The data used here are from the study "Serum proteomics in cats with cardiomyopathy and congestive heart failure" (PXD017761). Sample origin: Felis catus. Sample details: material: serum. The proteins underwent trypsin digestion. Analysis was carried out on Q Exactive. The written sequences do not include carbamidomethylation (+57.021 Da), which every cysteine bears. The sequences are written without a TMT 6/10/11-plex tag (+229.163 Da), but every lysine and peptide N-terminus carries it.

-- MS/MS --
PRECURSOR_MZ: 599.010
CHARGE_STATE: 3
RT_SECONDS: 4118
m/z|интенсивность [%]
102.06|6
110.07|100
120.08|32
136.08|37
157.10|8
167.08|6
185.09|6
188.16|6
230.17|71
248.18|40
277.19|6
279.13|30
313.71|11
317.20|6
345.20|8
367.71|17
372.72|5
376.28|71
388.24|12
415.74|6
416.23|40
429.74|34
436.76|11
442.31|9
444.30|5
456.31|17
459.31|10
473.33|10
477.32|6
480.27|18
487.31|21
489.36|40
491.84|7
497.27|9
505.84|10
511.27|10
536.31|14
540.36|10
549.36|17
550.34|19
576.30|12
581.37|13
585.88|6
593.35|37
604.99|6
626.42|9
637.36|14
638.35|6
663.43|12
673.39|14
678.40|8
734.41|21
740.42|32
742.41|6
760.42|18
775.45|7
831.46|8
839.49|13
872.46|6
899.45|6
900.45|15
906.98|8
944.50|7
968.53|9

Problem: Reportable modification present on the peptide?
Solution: The answer is no.

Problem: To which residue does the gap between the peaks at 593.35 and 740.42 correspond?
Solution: gap=147.07; residue=phenylalanine (F); residue mass=147.07

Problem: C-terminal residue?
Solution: Lysine (K)

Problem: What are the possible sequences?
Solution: SYIFVENSHIK
Confidence in the match: almost certain
Lower-ranked matches: n/a

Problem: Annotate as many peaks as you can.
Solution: 102.06 -> immonium E; 110.07 -> immonium H; 120.08 -> immonium F; 136.08 -> immonium Y; 230.17 -> intact tag; 313.71 -> y(3)++; 317.20 -> b(1); 376.28 -> y(1); 480.27 -> b(2); 489.36 -> y(2); 593.35 -> b(3); 626.42 -> y(3); 740.42 -> b(4); 839.49 -> b(5); 968.53 -> b(6)